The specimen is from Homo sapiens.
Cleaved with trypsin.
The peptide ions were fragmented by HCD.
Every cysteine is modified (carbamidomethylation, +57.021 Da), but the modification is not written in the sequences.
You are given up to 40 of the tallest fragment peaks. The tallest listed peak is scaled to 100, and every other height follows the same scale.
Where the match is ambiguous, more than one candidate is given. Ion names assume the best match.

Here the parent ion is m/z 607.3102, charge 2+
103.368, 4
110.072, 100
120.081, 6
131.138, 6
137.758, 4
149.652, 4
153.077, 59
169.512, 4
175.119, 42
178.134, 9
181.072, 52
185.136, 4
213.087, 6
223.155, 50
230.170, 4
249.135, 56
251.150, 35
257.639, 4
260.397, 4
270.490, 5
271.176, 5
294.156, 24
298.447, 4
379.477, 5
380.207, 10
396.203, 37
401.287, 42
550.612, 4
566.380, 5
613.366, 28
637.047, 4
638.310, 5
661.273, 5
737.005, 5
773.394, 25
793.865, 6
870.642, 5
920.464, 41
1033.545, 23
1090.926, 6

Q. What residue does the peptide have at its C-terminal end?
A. Arginine, R.

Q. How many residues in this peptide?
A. 9 residues long.

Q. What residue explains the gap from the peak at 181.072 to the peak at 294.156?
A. A difference of 113.084 is observed; it matches leucine or isoleucine (L/I), residue mass 113.084.

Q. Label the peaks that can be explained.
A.
175.119: y1 +R
401.287: y3 +LL
613.366: y5 +PD
773.394: y6 +C
920.464: y7 +F
1033.545: y8 +L
181.072: b1 +(carb)-H
294.156: b2 +L
271.176: y2-NH3
153.077: a1
213.087: internal PD
110.072: imm H
120.081: imm F

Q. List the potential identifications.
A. (carb)-HLFCPDLLR
Reliability: 0.99

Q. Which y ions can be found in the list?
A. y1, y3, y5, y6, y7 and y8.

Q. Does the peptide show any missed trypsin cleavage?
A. Missed sites: 0.

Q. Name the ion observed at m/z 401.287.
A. The m/z 401.287 peak is y3, meaning the last 3 residues (LLR), charge 1+.

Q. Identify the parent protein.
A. Peroxisomal 2,4-dienoyl-CoA reductase [(3E)-enoyl-CoA-producing] (DECR2, Q9NUI1), residues 19 to 27.